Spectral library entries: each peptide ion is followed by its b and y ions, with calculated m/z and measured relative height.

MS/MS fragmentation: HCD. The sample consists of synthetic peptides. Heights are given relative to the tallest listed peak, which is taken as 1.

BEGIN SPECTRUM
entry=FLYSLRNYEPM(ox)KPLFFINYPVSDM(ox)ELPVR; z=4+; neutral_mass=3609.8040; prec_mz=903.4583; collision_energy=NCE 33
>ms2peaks
175.119 / 0.21 [y1]
261.160 / 0.32 [b2]
371.240 / 0.67 [y3]
380.705 / 0.05 [y6++]
484.324 / 0.28 [y4]
579.795 / 0.69 [y10++]
613.367 / 0.14 [y5]
661.326 / 0.11 [y11++]
760.402 / 0.16 [y6]
828.416 / 0.10 [b13++]
875.429 / 0.21 [y7]
884.958 / 0.08 [b14++]
894.483 / 0.25 [b7]
958.492 / 0.10 [b15++]
962.461 / 0.73 [y8]
1032.027 / 0.14 [b16++]
1057.547 / 0.18 [b8]
1061.530 / 0.29 [y9]
1088.569 / 0.12 [b17++]
1145.590 / 0.36 [b18++]
1158.582 / 0.91 [y10]
1186.589 / 1.00 [b9]
1430.677 / 0.13 [b11]
END SPECTRUM

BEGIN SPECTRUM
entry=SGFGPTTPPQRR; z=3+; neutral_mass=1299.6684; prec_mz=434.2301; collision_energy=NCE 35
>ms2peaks
145.061 / 0.08 [b2]
175.119 / 0.22 [y1]
292.129 / 0.04 [b3]
327.196 / 0.19 [y5++]
349.151 / 0.02 [b4]
377.720 / 0.08 [y6++]
428.243 / 0.15 [y7++]
476.770 / 0.43 [y8++]
505.281 / 1.00 [y9++]
556.331 / 0.02 [y4]
563.786 / 0.02 [b11++]
578.815 / 0.21 [y10++]
607.325 / 0.15 [y11++]
653.384 / 0.08 [y5]
855.480 / 0.02 [y7]
END SPECTRUM

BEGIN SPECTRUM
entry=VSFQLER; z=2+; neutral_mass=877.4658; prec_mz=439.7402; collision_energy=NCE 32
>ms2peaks
175.119 / 0.23 [y1]
187.108 / 0.18 [b2]
304.162 / 0.08 [y2]
346.690 / 0.02 [y5++]
417.246 / 0.35 [y3]
545.304 / 0.43 [y4]
692.373 / 0.75 [y5]
779.405 / 1.00 [y6]
END SPECTRUM

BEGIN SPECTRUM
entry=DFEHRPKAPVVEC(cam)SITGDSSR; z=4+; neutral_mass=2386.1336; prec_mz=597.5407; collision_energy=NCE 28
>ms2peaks
175.119 / 0.02 [y1]
232.609 / 0.01 [y4++]
262.151 / 0.01 [y2]
263.103 / 0.01 [b2]
311.643 / 0.12 [y6++]
349.183 / 0.10 [y3]
368.185 / 0.02 [y7++]
426.231 / 0.01 [b11+++]
455.730 / 0.01 [b7++]
464.210 / 0.10 [y4]
469.246 / 0.10 [b12+++]
491.249 / 0.01 [b8++]
491.717 / 0.03 [y9++]
521.231 / 0.45 [y5]
522.589 / 0.04 [b13+++]
529.204 / 0.01 [b4]
539.775 / 0.01 [b9++]
551.600 / 0.03 [b14+++]
589.309 / 0.10 [b10++]
622.279 / 1.00 [y6]
622.977 / 0.15 [b16+++]
638.844 / 0.16 [b11++]
685.305 / 0.04 [b5]
703.365 / 0.20 [b12++]
709.337 / 0.01 [b19+++]
735.363 / 0.10 [y7]
783.380 / 0.10 [b13++]
822.395 / 0.09 [y8]
826.896 / 0.30 [b14++]
883.438 / 0.08 [b15++]
981.490 / 0.01 [b8]
982.426 / 0.02 [y9]
END SPECTRUM

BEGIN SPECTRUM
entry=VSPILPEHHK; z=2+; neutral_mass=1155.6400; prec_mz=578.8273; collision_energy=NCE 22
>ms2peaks
147.113 / 0.01 [y1]
187.108 / 0.04 [b2]
284.172 / 0.01 [y2]
397.245 / 0.03 [b4]
421.231 / 0.01 [y3]
485.777 / 1.00 [y8++]
510.329 / 0.07 [b5]
529.293 / 0.11 [y9++]
647.326 / 0.17 [y5]
760.410 / 0.06 [y6]
873.483 / 0.03 [b8]
873.494 / 0.03 [y7]
970.547 / 0.06 [y8]
END SPECTRUM

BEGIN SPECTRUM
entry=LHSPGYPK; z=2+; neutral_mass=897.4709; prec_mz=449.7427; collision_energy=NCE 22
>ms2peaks
147.113 / 0.03 [y1]
244.166 / 0.19 [y2]
251.150 / 0.71 [b2]
338.182 / 0.17 [b3]
376.690 / 0.01 [b7++]
393.201 / 0.57 [y7++]
407.229 / 0.01 [y3]
464.250 / 0.02 [y4]
561.303 / 0.24 [y5]
648.335 / 1.00 [y6]
655.320 / 0.13 [b6]
752.373 / 0.02 [b7]
785.394 / 0.04 [y7]
END SPECTRUM

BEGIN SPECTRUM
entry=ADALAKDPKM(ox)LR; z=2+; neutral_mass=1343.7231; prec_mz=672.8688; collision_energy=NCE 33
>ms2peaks
175.119 / 0.12 [y1]
187.071 / 0.14 [b2]
258.108 / 0.96 [b3]
288.203 / 0.05 [y2]
371.193 / 0.34 [b4]
388.210 / 0.01 [y6++]
435.238 / 0.02 [y3]
442.230 / 0.14 [b5]
452.258 / 0.10 [y7++]
487.776 / 0.20 [y8++]
544.318 / 0.15 [y9++]
563.333 / 0.02 [y4]
570.325 / 0.01 [b6]
579.837 / 0.39 [y10++]
637.350 / 0.05 [y11++]
660.386 / 1.00 [y5]
685.352 / 0.39 [b7]
775.413 / 0.35 [y6]
903.508 / 0.28 [y7]
974.545 / 0.29 [y8]
1087.629 / 0.02 [y9]
1158.666 / 0.01 [y10]
1170.619 / 0.01 [b11]
END SPECTRUM